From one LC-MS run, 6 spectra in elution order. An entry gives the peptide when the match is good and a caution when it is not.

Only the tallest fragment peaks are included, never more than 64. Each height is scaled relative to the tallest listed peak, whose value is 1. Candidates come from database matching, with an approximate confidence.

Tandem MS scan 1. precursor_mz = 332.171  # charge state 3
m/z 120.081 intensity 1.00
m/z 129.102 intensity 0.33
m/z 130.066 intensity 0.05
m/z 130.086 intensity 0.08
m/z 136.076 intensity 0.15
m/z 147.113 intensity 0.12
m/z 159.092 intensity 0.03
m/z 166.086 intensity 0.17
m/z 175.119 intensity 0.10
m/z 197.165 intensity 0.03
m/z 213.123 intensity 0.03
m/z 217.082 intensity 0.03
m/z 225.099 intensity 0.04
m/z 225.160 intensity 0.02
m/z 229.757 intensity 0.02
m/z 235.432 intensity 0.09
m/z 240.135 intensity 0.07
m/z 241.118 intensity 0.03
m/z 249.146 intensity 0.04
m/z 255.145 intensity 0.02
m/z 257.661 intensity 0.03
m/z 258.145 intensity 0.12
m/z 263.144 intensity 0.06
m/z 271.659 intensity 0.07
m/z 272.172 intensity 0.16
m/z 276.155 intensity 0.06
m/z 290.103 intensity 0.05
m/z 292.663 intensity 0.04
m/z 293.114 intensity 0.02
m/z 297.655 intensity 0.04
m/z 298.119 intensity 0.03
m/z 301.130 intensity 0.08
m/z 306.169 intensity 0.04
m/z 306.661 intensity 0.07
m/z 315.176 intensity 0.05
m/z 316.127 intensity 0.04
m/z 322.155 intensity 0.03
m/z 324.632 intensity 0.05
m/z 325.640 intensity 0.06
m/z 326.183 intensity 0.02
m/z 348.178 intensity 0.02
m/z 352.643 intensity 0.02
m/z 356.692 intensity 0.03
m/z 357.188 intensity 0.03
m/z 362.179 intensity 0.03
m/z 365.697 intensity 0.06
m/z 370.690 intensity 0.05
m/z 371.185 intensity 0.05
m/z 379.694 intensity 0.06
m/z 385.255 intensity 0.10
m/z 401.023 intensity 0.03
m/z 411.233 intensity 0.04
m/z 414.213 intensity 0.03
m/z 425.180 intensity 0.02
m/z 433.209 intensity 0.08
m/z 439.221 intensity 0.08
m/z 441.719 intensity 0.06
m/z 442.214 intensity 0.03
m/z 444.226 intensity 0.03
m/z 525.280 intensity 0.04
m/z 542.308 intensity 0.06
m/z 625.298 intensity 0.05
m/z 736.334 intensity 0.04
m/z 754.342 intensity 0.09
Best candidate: KLYHSEAF, highly likely
Protein's organism: Homo sapiens
Peak assignments: 120.08 is immonium F, 166.09 is y(1), 136.08 is immonium Y, 301.13 is internal YH, 271.66 is b(4)^2, 306.66 is b(5)-NH3^2, 379.69 is b(6)^2, 263.14 is b(4)-NH3^2, 542.31 is b(4), 315.18 is b(5)^2, 371.19 is b(6)-NH3^2, 370.69 is b(6)-H2O^2, 306.17 is b(5)-H2O^2, 525.28 is b(4)-NH3, 225.10 is internal HS, 414.21 is internal LYH, 217.08 is internal SE, 225.16 is b(2)-NH3, 425.18 is internal HSEA

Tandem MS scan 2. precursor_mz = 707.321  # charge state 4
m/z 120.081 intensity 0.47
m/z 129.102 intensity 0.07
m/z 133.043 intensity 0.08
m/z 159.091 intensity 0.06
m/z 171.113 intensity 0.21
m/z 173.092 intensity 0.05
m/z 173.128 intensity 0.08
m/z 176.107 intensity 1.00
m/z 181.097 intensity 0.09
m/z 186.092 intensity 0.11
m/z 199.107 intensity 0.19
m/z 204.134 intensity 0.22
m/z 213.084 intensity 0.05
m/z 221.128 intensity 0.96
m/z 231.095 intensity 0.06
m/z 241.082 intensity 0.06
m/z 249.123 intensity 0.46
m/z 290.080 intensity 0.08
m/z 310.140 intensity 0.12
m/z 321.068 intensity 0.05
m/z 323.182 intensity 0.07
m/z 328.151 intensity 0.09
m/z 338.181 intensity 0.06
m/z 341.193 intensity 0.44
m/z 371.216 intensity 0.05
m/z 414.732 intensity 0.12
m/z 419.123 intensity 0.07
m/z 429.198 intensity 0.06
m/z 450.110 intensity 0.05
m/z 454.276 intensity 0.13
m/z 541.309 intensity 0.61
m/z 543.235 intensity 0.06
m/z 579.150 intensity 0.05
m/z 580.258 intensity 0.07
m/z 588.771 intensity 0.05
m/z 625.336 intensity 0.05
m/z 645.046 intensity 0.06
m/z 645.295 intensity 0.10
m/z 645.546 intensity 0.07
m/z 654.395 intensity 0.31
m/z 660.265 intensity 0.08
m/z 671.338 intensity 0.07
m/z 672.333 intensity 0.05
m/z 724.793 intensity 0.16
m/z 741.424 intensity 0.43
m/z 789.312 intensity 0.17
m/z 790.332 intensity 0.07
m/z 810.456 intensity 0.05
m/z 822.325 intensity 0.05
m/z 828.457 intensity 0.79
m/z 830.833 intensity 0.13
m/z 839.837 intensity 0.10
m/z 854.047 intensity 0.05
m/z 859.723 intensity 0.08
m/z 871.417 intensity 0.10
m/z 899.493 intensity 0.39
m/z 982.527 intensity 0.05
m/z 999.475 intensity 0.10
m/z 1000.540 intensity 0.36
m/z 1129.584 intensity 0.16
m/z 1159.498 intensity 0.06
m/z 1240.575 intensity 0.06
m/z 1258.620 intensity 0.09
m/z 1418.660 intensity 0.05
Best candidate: FTPTETN(+0.98)KAEQC(+57.02)C(+57.02)EETASSISLHGK, about even / FTPTETNKAEQ(+0.98)C(+57.02)C(+57.02)EETASSISLHGK, less likely / FTPTETNKAEQC(+57.02)C(+57.02)EETASSISLHGK picked at isotope +1, less likely
Protein's organism: Homo sapiens
Peak assignments under the best match: 221.13 is a(2), 828.46 is y(8), 541.31 is y(5), 120.08 is immonium F, 249.12 is b(2), 341.19 is y(3), 741.42 is y(7), 899.49 is y(9), 1000.54 is y(10), 654.40 is y(6), 204.13 is y(2), 171.11 is internal TP-CO, 199.11 is internal TP, 1129.58 is y(11), 454.28 is y(4), 310.14 is internal PTE-H2O, 414.73 is y(8)^2, 181.10 is internal TP-H2O, 328.15 is internal PTE, 1258.62 is y(12), 290.08 is internal C(+57.02)E, 133.04 is immonium C(cam), 419.12 is internal C(+57.02)EE, 129.10 is y(1)-H2O, 323.18 is y(3)-H2O, 429.20 is internal TPTE, 231.10 is internal TE, 338.18 is internal SLH, 579.15 is internal C(+57.02)C(+57.02)EE, 450.11 is internal C(+57.02)C(+57.02)E, 982.53 is y(10)-H2O, 371.22 is y(7)^2, 173.09 is internal TA, 213.08 is internal TE-H2O, 1418.66 is y(13), 321.07 is internal C(+57.02)C(+57.02)

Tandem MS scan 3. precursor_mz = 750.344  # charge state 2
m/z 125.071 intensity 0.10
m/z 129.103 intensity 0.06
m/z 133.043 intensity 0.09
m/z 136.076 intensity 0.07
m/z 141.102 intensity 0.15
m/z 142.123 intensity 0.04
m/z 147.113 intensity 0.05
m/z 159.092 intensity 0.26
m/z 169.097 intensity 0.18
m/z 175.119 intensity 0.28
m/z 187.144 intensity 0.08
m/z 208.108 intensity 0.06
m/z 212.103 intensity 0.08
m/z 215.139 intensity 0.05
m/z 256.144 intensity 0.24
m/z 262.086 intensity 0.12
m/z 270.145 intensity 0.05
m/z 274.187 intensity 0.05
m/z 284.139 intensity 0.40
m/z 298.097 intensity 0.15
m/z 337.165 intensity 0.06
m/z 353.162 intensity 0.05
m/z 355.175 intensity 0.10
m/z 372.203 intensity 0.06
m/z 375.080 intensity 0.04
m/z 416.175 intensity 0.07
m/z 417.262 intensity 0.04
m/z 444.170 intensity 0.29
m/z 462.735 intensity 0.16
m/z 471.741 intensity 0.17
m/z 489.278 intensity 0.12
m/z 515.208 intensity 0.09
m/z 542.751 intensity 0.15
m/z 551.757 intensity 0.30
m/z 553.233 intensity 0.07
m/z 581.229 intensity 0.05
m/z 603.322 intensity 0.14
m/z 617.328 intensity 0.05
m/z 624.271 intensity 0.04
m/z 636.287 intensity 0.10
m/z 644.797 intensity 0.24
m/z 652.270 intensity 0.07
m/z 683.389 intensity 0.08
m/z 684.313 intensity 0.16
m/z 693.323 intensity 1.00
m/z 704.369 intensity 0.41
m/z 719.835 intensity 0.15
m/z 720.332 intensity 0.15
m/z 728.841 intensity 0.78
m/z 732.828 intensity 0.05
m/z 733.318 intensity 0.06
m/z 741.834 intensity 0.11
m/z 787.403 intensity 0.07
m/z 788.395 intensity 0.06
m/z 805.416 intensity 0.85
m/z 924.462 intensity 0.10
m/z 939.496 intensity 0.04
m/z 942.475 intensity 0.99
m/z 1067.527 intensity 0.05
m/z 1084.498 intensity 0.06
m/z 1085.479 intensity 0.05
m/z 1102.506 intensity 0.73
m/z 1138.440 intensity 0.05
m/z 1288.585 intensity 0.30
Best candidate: (+43.01)-APWC(+57.02)HTTNSQVR, highly likely
Protein's organism: Homo sapiens
Peak assignments: 693.32 is y(11)^2, 942.48 is y(8), 805.42 is y(7), 1102.51 is y(9), 704.37 is y(6), 284.14 is internal PW, 1288.59 is y(10), 551.76 is y(9)^2, 444.17 is internal PWC(+57.02), 175.12 is y(1), 159.09 is immonium W, 644.80 is y(10)^2, 256.14 is internal PW-CO, 471.74 is y(8)^2, 684.31 is y(11)-H2O^2, 462.74 is y(8)-H2O^2, 542.75 is y(9)-H2O^2, 298.10 is internal C(+57.02)H, 603.32 is y(5), 489.28 is y(4), 741.83 is prec-NH3^2, 924.46 is y(8)-H2O, 636.29 is y(10)-NH3^2, 133.04 is immonium C(cam), 212.10 is b(2), 787.40 is y(7)-H2O, 788.40 is y(7)-NH3, 1084.50 is y(9)-H2O, 1085.48 is y(9)-NH3, 274.19 is y(2), 581.23 is internal PWC(+57.02)H

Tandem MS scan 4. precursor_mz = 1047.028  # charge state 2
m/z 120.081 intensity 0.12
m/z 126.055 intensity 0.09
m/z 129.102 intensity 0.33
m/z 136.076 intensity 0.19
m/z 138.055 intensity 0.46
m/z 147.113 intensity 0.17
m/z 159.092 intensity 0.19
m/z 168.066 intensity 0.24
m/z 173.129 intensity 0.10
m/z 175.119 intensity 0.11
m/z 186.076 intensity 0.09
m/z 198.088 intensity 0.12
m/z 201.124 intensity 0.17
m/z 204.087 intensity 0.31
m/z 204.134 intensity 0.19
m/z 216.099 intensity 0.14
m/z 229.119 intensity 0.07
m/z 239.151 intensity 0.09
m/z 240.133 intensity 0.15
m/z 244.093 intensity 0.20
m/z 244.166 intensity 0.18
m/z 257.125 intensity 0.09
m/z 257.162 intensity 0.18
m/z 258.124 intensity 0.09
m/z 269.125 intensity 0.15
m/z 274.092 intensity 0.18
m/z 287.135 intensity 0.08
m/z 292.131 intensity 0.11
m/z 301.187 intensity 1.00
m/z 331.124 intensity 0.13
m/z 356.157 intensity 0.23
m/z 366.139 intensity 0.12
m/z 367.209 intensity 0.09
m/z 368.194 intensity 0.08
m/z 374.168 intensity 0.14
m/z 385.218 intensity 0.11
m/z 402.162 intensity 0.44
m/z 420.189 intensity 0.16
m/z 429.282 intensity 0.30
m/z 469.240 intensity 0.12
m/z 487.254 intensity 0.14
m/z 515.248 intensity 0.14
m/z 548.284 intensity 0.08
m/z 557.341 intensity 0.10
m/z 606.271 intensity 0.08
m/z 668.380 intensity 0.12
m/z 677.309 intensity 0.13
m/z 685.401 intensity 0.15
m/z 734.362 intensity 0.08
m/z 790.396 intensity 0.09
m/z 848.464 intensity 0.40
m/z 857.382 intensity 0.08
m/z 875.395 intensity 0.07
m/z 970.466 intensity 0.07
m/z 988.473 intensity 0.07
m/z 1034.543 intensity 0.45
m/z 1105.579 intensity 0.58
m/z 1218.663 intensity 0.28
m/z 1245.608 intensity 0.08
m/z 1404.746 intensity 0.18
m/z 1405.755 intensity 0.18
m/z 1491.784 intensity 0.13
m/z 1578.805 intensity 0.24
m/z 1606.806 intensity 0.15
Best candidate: ASQSIS(+27.99)SWLAWYQQKPGK, highly likely
Protein's organism: Homo sapiens
Peak assignments: 301.19 is y(3), 1105.58 is y(9), 1034.54 is y(8), 848.46 is y(7), 129.10 is y(1)-H2O, 429.28 is y(4), 1218.66 is y(10), 356.16 is b(4)-H2O, 159.09 is immonium W, 136.08 is immonium Y, 204.13 is y(2), 257.16 is internal QK, 1405.76 is y(11)+i, 1404.75 is y(11), 147.11 is y(1), 201.12 is internal SI, 420.19 is internal YQQ, 1606.81 is y(13), 685.40 is y(6), 269.13 is b(3)-H2O, 374.17 is b(4), 487.25 is b(5), 216.10 is internal SQ, 1491.78 is y(12), 469.24 is b(5)-H2O, 668.38 is y(6)-NH3, 198.09 is internal SQ-H2O, 385.22 is internal QQK, 292.13 is internal YQ, 173.13 is internal SI-CO, 557.34 is y(5), 258.12 is internal AW, 257.13 is internal QQ, 548.28 is internal YQQK, 287.14 is b(3), 857.38 is b(8)-H2O, 606.27 is internal WYQQ, 229.12 is internal IS(+27.99), 970.47 is b(9)-H2O, 988.47 is b(9), 875.40 is b(8)

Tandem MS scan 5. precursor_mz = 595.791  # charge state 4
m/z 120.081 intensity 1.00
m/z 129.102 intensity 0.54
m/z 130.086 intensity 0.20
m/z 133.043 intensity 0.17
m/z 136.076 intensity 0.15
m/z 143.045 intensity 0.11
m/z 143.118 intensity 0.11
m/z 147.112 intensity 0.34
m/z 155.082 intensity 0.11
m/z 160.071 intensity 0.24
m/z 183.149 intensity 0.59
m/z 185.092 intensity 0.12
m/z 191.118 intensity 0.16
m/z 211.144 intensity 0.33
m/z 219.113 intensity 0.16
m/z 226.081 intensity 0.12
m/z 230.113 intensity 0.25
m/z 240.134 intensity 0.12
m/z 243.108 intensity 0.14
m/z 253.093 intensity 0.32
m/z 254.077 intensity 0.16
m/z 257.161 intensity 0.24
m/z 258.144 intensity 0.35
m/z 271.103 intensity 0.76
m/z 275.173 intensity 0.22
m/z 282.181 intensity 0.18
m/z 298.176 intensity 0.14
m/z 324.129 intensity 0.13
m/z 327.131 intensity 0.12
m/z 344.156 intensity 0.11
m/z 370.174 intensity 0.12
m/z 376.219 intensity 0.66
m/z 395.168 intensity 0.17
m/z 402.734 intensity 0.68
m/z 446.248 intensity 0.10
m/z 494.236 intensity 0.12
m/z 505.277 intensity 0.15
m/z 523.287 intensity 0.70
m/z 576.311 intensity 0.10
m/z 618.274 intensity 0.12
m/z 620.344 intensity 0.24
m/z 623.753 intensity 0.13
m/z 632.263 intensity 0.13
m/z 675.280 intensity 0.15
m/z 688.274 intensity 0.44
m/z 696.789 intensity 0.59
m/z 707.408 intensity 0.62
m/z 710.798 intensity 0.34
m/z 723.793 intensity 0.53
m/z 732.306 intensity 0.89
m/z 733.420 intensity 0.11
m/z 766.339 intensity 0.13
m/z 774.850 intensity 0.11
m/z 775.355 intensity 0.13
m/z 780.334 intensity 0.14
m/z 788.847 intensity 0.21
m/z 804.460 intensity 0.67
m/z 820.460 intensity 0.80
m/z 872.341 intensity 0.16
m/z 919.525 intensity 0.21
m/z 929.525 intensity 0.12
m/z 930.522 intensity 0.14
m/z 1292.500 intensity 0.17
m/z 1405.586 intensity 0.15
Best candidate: (+43.01)-KGDTFSC(+57.02)MVGHEALPLAFTQK, highly likely
Protein's organism: Homo sapiens
Peak assignments: 120.08 is immonium F, 732.31 is b(13)^2, 523.29 is y(4), 402.73 is y(7)^2, 804.46 is y(7), 376.22 is y(3), 707.41 is y(6), 183.15 is internal LP-CO, 696.79 is b(12)^2, 129.10 is y(1)-H2O, 723.79 is b(13)-NH3^2, 688.27 is b(12)-NH3^2, 258.14 is y(2)-NH3, 147.11 is y(1), 211.14 is internal LP, 230.11 is internal TQ, 257.16 is y(2)-H2O, 275.17 is y(2), 788.85 is b(14)^2, 130.09 is y(1)-NH3, 282.18 is internal ALP, 133.04 is immonium C(cam), 395.17 is internal GHEA, 191.12 is internal AF-CO, 219.11 is internal AF, 505.28 is y(4)-H2O, 780.33 is b(14)-NH3^2, 632.26 is b(11)^2, 324.13 is internal GHE, 623.75 is b(11)-NH3^2, 327.13 is b(3)-NH3, 344.16 is b(3), 576.31 is y(5)-H2O

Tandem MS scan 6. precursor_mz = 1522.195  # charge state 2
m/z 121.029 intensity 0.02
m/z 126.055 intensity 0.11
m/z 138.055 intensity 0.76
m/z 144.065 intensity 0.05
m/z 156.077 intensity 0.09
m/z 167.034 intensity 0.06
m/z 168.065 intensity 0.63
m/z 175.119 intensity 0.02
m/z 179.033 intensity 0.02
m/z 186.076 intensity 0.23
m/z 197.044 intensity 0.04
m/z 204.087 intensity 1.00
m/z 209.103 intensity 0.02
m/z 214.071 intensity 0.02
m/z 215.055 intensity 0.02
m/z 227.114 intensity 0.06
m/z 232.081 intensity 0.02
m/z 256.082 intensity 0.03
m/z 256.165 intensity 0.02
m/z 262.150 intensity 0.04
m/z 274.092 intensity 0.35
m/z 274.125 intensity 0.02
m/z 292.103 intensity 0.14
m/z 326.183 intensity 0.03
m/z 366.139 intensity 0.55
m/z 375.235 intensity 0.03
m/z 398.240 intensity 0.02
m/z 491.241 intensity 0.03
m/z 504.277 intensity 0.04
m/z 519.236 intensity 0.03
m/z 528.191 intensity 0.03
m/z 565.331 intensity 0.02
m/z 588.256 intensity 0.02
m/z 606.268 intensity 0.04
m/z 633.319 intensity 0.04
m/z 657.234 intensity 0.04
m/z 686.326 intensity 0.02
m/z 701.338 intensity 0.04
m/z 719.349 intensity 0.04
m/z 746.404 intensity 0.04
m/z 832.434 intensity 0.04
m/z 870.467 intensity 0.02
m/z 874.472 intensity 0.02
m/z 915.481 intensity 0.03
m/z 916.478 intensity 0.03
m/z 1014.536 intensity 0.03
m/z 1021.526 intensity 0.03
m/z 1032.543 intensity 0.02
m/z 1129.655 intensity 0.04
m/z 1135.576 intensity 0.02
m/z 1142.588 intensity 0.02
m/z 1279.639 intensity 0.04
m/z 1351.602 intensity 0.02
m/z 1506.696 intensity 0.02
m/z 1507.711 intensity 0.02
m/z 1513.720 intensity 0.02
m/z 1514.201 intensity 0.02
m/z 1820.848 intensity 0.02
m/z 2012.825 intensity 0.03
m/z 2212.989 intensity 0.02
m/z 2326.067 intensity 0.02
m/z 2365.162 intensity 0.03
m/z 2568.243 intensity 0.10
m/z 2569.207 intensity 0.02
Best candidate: YFAHSILTVSEEEWNTGETYTC(+57.02)VVAH, highly likely
Protein's organism: Homo sapiens
Peak assignments: 156.08 is y(1), 227.11 is y(2), 701.34 is b(6)-H2O, 719.35 is b(6), 606.27 is b(5), 832.43 is b(7), 916.48 is b(8)-H2O+i, 1014.54 is b(9)-H2O, 915.48 is b(8)-H2O, 519.24 is b(4), 326.18 is y(3), 491.24 is a(4), 209.10 is y(2)-H2O, 1507.71 is b(13)+i, 588.26 is b(5)-H2O, 686.33 is y(6), 1032.54 is b(9), 1506.70 is b(13), 1351.60 is y(12)

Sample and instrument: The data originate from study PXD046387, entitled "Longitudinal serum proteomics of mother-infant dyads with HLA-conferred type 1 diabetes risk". The sample is from Homo sapiens. Serum proteomes were profiled longitudinally in mother-infant dyads with HLA-conferred type 1 diabetes susceptibility, where infants were weaned to extensively hydrolyzed or regular infant formula. Maternal samples were taken in pregnancy, at delivery and postpartum, and infant samples from cord blood onward, to study feeding effects, dyad correlations and perinatal and age-related changes. Experimental condition: material: serum; clinical group: HLA-conferred type 1 diabetes risk; time: time of delivery. Digest: trypsin. Data were collected with HCD fragmentation on Q Exactive HF.